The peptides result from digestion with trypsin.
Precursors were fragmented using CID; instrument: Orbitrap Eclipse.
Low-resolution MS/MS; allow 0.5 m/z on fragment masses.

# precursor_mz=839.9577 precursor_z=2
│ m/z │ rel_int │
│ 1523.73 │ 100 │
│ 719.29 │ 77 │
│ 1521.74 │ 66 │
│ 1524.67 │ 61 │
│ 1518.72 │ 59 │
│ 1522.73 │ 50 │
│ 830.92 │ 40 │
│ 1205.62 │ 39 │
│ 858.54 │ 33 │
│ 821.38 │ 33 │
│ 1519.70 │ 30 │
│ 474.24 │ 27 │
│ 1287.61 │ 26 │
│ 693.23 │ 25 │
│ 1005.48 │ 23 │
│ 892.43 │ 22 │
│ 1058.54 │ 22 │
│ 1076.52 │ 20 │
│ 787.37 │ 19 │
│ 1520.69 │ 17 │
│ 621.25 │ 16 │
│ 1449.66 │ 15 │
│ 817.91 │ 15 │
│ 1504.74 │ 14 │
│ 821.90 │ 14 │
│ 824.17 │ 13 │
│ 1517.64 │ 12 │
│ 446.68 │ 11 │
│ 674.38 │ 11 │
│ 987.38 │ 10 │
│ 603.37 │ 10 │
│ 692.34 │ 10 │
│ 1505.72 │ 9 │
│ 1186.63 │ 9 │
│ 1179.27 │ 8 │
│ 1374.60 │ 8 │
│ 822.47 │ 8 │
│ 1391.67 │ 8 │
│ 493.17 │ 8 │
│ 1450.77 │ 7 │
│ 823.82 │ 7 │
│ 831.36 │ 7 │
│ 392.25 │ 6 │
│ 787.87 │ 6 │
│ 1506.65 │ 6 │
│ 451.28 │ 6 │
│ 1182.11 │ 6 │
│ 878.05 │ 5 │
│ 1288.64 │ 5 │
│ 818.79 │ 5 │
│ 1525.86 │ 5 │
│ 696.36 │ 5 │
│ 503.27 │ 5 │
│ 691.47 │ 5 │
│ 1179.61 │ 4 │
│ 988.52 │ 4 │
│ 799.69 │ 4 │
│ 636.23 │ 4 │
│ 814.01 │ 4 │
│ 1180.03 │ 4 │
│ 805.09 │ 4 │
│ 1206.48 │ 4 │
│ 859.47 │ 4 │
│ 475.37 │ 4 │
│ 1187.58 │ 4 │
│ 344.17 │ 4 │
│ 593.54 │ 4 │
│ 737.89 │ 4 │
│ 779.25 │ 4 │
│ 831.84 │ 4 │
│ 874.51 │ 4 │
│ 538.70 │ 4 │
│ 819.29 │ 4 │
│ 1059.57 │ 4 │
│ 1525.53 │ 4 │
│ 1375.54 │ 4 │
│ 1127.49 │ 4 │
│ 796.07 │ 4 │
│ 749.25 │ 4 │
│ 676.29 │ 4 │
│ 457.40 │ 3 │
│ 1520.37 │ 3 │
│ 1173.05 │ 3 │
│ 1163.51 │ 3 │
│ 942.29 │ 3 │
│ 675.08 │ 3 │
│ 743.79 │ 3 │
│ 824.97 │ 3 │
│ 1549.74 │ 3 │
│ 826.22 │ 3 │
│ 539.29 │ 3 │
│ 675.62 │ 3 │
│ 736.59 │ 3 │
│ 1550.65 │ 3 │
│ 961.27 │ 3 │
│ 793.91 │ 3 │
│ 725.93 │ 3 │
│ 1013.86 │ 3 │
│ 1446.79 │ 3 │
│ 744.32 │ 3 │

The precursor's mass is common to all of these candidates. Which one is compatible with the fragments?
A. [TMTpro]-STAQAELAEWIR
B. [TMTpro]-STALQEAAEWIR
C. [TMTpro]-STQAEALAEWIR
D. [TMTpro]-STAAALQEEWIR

Choice C, [TMTpro]-STQAEALAEWIR. The matched b and y ions number 17 for A, 15 for B, 21 for C and 12 for D.

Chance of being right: 99%
Identified fragments: b1+ 392.25, y3+ 474.24, b2+ 493.17, y4+ or b3-H2O+ 603.37, b3+ 621.25, b4-H2O+ or y5+ 674.38, b4+ 692.34, y6+ 787.37, b5+ 821.38, p-H2O++ 830.92, y7+ 858.54, y7+ M+1 859.47, b6-H2O+ 874.51, b6+ 892.43, y8+ 987.38, b7+ 1005.48, y9+ 1058.54, b8+ 1076.52, y10+ 1186.63, b9+ 1205.62, b9+ M+1 1206.48, y11+ 1287.61, y11+ M+1 1288.64, b10-NH3+ 1374.60, b10-NH3+ M+1 1375.54, b10+ 1391.67, b11+ 1504.74, b11+ M+1 1505.72